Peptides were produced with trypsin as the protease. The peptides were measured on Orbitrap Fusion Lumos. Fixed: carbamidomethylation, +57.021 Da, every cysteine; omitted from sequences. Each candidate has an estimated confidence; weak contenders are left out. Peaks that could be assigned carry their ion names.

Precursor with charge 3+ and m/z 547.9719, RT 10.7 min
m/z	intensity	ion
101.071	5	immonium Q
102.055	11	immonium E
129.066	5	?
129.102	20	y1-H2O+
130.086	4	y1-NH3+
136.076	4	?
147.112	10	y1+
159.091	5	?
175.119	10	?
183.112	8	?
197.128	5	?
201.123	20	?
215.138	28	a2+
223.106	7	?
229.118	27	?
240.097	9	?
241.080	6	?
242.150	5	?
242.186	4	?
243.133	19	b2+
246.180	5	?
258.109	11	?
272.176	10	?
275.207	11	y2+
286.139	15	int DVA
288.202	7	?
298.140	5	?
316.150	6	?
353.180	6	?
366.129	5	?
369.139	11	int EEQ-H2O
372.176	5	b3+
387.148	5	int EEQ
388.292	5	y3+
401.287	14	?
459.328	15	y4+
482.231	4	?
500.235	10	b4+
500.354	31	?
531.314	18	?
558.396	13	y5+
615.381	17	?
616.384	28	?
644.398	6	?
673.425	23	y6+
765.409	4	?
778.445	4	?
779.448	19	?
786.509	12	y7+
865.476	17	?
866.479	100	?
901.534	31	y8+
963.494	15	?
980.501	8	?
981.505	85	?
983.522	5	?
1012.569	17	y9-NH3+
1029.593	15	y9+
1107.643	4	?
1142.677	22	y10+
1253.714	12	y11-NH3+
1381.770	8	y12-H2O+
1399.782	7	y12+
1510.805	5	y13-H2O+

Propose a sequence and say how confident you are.
LEEQLQDLDVALKK, secure

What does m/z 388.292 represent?
m/z 388.292, ion y3+, the last 3 residues (LKK), charge 1+.

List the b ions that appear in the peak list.
b2, b3 and b4.